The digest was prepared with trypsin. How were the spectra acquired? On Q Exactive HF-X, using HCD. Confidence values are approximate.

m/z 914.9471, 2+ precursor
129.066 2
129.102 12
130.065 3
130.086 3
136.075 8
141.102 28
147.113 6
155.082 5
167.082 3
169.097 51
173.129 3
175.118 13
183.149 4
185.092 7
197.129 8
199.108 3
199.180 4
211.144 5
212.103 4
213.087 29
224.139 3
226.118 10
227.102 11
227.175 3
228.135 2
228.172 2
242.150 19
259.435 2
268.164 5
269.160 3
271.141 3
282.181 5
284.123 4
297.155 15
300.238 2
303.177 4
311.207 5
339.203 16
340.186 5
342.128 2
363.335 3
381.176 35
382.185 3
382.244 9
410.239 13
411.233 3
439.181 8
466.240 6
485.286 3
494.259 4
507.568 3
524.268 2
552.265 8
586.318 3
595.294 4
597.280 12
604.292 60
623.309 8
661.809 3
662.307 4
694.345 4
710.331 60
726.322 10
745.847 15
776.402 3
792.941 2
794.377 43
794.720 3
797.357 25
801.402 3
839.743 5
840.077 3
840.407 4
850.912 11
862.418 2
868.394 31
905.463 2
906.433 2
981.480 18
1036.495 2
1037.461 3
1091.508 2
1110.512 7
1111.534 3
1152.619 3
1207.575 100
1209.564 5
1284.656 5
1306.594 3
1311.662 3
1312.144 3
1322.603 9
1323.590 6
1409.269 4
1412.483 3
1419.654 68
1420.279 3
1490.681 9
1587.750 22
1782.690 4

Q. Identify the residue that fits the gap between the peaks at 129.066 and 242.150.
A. Between the peaks lies a gap of 113.084, matching leucine or isoleucine (L/I), for which the residue mass is 113.084.

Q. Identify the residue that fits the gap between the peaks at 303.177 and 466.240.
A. The separation is 163.063, consistent with tyrosine (Y) at residue mass 163.063.

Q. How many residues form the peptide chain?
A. 17 residues long.

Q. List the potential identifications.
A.
- GALPAPDPELAAEMYQR (firm, 99%)

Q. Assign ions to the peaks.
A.
129.066: b2
136.075: immonium Y
141.102: int. PA-CO
169.097: int. PA
175.118: y1
183.149: int. LP-CO
185.092: int. PD-CO
199.108: int. PE-CO
211.144: int. LP
213.087: int. PD
224.139: b3-H2O
227.102: int. PE
242.150: b3
282.181: int. ALP
284.123: int. APD
303.177: y2
311.207: a4
339.203: b4
340.186: int. PEL
342.128: int. DPE
381.176: int. PAPD
382.244: a5
410.239: b5
439.181: int. PDPE
466.240: y3
552.265: int. PDPEL
597.280: y4
604.292: y10 2+
661.809: y11 2+
662.307: y11 2+ M+1
710.331: y12 2+
726.322: y5
745.847: y13 2+
794.377: y14 2+
797.357: y6
850.912: y15 2+
868.394: y7
906.433: precursor-NH3 2+
981.480: y8
1207.575: y10
1322.603: y11
1419.654: y12
1490.681: y13
1587.750: y14

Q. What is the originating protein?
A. Radical S-adenosyl methionine domain-containing protein 1, mitochondrial (RSAD1, Q9HA92), residues 243 to 259.

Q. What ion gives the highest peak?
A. The peak at m/z 1207.575 is y10: the last 10 residues (PELAAEMYQR), charge 1+.